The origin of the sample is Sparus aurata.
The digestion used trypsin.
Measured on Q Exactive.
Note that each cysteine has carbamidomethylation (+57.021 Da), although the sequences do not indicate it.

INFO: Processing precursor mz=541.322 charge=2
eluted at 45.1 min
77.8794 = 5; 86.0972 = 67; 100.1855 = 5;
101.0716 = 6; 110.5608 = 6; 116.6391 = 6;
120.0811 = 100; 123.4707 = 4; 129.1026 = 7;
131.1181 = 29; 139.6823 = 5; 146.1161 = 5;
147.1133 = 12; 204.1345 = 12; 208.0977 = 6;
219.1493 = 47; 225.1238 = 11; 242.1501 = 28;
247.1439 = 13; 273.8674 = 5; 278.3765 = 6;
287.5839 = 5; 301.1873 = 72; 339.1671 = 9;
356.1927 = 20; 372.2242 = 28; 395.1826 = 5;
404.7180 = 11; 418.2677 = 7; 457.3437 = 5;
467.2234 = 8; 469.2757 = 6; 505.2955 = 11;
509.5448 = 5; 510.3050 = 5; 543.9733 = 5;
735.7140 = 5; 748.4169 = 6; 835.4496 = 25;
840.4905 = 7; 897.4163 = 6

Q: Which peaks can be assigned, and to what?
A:
- 147.1133: y1
- 204.1345: y2
- 301.1873: y3
- 372.2242: y4
- 840.4905: y8
- 242.1501: b2
- 356.1927: b3
- 469.2757: b4
- 129.1026: y1-H2O
- 225.1238: b2-NH3
- 339.1671: b3-NH3
- 86.0972: imm. L/I
- 101.0716: imm. Q

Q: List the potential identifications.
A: LQNLQIAPGK
Confidence: 99%
Another precursor seems to contribute: VFSGSVSTGLK (2+), giving b2 247.1439, y4 418.2677, y5 505.2955, y8 748.4169, y9 835.4496